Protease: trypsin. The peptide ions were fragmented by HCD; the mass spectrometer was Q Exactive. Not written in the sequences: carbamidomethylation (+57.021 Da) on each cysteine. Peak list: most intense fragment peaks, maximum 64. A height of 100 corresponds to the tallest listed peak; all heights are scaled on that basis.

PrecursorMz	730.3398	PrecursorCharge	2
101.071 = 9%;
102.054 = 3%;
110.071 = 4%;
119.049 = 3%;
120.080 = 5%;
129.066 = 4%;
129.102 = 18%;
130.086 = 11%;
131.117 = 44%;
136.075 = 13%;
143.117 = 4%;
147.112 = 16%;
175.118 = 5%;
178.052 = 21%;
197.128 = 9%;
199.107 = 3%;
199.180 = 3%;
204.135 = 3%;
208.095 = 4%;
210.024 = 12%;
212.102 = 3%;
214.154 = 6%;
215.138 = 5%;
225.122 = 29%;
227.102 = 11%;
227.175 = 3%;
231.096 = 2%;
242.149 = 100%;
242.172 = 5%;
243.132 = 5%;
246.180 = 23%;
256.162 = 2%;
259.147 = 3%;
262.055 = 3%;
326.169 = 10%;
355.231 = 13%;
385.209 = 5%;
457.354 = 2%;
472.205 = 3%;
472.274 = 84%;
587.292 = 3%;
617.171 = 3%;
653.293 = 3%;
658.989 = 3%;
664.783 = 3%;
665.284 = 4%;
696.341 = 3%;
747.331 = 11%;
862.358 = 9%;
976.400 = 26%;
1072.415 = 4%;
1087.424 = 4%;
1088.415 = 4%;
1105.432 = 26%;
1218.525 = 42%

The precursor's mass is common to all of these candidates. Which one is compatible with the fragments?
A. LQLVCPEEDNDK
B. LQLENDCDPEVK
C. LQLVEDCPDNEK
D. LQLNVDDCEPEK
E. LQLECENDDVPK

LQLENDCDPEVK, labeled B.

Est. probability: 99%
Explained peaks: imm. Q at 101.071 | imm. E at 102.054 | y1-H2O at 129.102 | y1-NH3 at 130.086 | y1 at 147.112 | PE-CO internal at 199.107 | a2 at 214.154 | LE-CO internal at 215.138 | b2-NH3 at 225.122 | PE internal at 227.102 | b2 at 242.149 | LE internal at 243.132 | y2 at 246.180 | PEV internal at 326.169 | b3 at 355.231 | LEND internal at 472.205 | y4 at 472.274 | y11-NH3++ at 665.284 | y6 at 747.331 | y7 at 862.358 | y8 at 976.400 | y9-H2O at 1087.424 | y9-NH3 at 1088.415 | y9 at 1105.432 | y10 at 1218.525